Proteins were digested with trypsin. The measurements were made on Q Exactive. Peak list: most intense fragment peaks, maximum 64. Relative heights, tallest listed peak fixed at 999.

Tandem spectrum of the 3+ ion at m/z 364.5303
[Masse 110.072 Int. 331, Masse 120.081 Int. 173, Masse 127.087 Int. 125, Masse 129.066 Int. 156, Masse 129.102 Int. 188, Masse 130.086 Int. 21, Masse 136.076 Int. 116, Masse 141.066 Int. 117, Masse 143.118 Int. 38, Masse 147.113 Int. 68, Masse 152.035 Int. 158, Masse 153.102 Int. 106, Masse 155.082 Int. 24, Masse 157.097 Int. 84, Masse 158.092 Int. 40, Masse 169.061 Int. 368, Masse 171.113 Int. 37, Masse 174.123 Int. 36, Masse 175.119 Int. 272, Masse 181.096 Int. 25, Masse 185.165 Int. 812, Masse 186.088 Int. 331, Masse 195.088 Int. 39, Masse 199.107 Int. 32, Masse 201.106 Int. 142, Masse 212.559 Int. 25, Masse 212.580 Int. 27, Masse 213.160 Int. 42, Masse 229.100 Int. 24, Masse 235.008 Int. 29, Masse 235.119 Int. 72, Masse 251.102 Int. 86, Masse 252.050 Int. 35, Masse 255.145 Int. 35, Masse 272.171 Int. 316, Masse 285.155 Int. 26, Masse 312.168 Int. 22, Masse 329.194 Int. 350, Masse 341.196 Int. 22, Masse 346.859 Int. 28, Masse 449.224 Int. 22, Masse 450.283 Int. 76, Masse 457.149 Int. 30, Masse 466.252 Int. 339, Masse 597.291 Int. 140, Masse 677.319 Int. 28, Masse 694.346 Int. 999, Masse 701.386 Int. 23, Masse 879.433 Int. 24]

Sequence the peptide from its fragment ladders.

With m/z 364.5303 and charge 3+, the precursor has a neutral mass of 1090.569 Da.

y ladder as read from the C-terminus, with water plus a proton (19.018) as the base:
y1 175.119: +156.101 = R
y2 272.171: +97.052 = P
y3 329.194: +57.023 = G
y4 466.252: +137.058 = H
y5 597.291: +131.039 = M
y6 694.346: +97.055 = P
y8 879.433: +185.087 = perhaps A + N, or G + Q (order unknown)
From: last y ion; to: whole peptide (MH+); difference: 212.14 = perhaps L/I + V (order unknown)

These singly charged ions give only part of the sequence: <gap 212.14><gap 185.087>PMHGPR.

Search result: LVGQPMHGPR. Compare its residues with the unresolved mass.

212.14: LV, 212.152 by calculation
185.087: GQ, 185.080 by calculation
Total: 1090.571 Da calculated, 1090.569 Da from the precursor.

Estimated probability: 0.99
Peak labels: 694.346: y6, 185.165: a2, 329.194: y3, 466.252: y4, 186.088: int. GQ, 110.072: H immonium, 272.171: y2, 175.119: y1, 129.102: int. VG-28, 201.106: int. PM-28, 597.291: y5, 127.087: int. GP-28, 157.097: int. VG, 213.160: b2, 158.092: y1-17, 195.088: int. HG, 255.145: y2-17, 677.319: y6-17, 285.155: int. VGQ, 229.100: int. PM, 879.433: y8, 155.082: int. GP, 449.224: y4-17, 312.168: y3-17